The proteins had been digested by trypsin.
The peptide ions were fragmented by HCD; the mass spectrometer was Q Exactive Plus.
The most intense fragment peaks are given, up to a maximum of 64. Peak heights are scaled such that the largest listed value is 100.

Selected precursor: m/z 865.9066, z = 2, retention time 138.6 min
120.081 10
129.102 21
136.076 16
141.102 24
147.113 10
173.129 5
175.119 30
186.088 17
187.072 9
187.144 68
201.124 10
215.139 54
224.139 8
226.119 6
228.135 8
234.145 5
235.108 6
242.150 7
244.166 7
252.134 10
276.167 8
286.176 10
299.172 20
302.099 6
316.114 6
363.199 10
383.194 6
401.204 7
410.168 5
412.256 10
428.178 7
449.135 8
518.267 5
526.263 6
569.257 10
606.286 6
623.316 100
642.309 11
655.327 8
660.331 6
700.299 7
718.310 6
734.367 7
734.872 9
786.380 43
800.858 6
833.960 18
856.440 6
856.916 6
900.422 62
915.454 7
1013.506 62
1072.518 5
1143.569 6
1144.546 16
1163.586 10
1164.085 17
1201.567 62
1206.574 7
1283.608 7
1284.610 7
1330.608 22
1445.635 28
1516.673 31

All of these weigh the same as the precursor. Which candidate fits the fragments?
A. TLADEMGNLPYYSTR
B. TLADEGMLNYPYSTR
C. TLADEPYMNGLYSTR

It's B: TLADEGMLNYPYSTR. Matching b and y ions: 14 for A, 17 for B and 11 for C.

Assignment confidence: 0.99
Fragment assignments: 623.32: y5, 187.14: a2, 1013.51: y8, 900.42: y7, 1201.57: y10, 215.14: b2, 786.38: y6, 1516.67: y13, 175.12: y1, 1445.64: y12, 1330.61: y11, 1144.55: y9, 136.08: imm Y, 363.20: y3, 286.18: b3, 569.26: b6-H2O, 187.07: AD internal, 276.17: y2, 228.14: LN internal, 401.20: b4, 700.30: b7-H2O, 316.11: ADE internal, 302.10: DEG internal, 526.26: y4, 383.19: b4-H2O, 606.29: y5-NH3, 718.31: b7